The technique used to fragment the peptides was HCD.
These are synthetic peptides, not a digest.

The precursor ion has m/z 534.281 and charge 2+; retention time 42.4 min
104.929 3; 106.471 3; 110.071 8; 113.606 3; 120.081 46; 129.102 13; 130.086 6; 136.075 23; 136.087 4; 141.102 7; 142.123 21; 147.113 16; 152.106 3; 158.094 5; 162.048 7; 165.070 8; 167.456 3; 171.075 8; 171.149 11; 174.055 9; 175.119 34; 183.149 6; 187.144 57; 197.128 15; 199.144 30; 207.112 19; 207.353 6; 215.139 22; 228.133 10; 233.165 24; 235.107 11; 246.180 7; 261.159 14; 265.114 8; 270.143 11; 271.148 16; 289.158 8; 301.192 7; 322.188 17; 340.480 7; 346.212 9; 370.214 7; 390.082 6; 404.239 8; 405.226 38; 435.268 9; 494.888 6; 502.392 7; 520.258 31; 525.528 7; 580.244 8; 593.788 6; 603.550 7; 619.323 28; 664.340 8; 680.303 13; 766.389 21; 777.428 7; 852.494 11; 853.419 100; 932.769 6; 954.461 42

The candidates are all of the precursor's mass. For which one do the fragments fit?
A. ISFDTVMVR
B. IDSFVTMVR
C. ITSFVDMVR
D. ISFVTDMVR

Which one? C, ITSFVDMVR. How many b and y ions does each candidate match? 3 for A, 3 for B, 8 for C and 4 for D.

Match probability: 99%
Annotated peaks: 175.119 y1, 405.226 y3, 520.258 y4, 619.323 y5, 766.389 y6, 853.419 y7, 954.461 y8, 215.139 b2, 158.094 y1-NH3, 197.128 b2-H2O, 187.144 a2, 207.112 internal SF-CO, 235.107 internal SF, 120.081 imm. F